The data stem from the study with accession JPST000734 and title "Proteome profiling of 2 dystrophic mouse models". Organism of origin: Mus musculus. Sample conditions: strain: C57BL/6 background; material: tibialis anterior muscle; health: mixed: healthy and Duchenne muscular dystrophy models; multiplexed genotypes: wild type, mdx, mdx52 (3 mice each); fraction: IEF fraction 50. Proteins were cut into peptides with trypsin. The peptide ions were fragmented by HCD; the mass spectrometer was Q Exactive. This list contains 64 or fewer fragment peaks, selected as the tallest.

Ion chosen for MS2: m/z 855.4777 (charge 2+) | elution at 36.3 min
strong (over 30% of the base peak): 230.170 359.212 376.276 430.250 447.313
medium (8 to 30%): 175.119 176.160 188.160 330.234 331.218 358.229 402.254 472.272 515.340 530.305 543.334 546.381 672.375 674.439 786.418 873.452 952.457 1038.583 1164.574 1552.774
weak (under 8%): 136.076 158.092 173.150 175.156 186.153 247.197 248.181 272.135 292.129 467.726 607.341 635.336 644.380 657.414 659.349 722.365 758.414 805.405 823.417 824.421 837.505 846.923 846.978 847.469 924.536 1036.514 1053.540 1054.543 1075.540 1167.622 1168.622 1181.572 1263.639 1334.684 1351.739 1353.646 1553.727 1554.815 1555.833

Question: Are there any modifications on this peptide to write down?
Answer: Yes (a TMT 6/10/11-plex tag on the N-terminus and a TMT 6/10/11-plex tag on K11).

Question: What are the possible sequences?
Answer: [TMT6plex]-EAIENSYQVAK[TMT6plex] (99%)

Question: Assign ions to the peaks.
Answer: y1 376.276, y2 447.313, y3 546.381, y4 674.439, y5 837.505, y6 924.536, y7 1038.583, y8 1167.622, y10 1351.739, b1 359.212, b2 430.250, b3 543.334, b4 672.375, b5 786.418, b6 873.452, b7 1036.514, b8 1164.574, b9 1263.639, b10 1334.684, y4-NH3 657.414, a1 331.218, a2 402.254, a3 515.340, a4 644.380, int(YQ) 292.129, Y immonium 136.076, intact tag 230.170, y8 isotope 1168.622

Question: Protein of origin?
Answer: Carnitine O-palmitoyltransferase 1, muscle isoform (Cpt1b, Q924X2), residues 528 to 538.

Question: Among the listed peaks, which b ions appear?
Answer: b1, b2, b3, b4, b5, b6, b7, b8, b9 and b10.